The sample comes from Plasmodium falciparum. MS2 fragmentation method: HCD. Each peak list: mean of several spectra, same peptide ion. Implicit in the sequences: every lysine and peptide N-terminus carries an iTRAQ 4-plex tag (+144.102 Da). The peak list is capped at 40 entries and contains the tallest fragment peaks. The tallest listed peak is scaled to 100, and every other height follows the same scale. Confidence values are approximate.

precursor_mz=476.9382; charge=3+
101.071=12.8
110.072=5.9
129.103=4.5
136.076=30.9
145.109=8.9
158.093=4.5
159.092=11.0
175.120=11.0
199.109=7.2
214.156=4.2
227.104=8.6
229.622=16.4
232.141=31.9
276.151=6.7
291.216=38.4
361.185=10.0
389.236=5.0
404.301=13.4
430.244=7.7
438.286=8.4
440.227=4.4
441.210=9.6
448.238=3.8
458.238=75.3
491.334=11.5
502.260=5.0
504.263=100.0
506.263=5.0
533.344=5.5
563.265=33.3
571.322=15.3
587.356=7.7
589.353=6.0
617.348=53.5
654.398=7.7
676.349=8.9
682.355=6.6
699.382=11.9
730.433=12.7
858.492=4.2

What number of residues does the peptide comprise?
11 amino acid residues.

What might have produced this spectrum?
  MLDIIQIPEGR 0.99

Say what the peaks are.
504.26 b_3, 458.24 y_4, 617.35 b_4, 232.14 y_2, 229.62 y_4++, 571.32 y_5, 101.07 imm. Q, 730.43 b_5, 699.38 y_6, 175.12 y_1, 361.19 y_3, 441.21 y_4-NH3, 145.11 intact tag, 227.10 PE internal, 199.11 PE-CO internal, 276.15 b_1, 682.36 y_6-NH3, 589.35 a_4, 389.24 b_2, 158.09 y_1-NH3, 440.23 y_4-H2O, 858.49 b_6

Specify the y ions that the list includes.
y1, y2, y3, y4, y5 and y6.